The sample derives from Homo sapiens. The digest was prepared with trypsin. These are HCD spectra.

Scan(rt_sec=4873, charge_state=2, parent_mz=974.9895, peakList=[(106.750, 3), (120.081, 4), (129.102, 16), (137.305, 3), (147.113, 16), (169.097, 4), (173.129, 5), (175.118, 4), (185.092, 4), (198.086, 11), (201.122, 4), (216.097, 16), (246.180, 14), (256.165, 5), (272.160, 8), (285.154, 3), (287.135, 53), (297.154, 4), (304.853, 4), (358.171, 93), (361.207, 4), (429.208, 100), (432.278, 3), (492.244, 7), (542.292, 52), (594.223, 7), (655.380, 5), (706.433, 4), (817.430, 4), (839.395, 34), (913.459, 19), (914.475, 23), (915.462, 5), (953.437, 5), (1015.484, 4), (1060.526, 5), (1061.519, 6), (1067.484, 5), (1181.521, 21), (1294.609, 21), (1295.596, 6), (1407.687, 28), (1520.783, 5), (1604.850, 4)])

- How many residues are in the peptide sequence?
  The peptide is 18 residues long.

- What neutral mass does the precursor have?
  1947.964 Da, from (m/z − 1.00728) × 2.

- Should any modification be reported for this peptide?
  Modified: yes (carbamylation on the N-terminus).

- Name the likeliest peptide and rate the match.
  1) [Carbamyl]-TAAAAIILNNNPSYMDVK (99%)

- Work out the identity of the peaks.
  b(5) 429.208 | b(4) 358.171 | b(3) 287.135 | b(6) 542.292 | y(7) 839.395 | y(12) 1407.687 | y(10) 1181.521 | y(11) 1294.609 | b(2) 216.097 | y(1) 147.113 | y(1)-18 129.102 | y(2) 246.180 | b(2)-18 198.086 | internal PSYMD 594.223 | y(4) 492.244 | y(13) 1520.783 | b(7) 655.380 | internal AAI 256.165 | y(9) 1067.484 | y(8) 953.437 | internal PS 185.092 | y(3) 361.207 | internal AAAA 285.154

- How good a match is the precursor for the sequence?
  Calculated m/z: 974.9935; error: -4.1 ppm.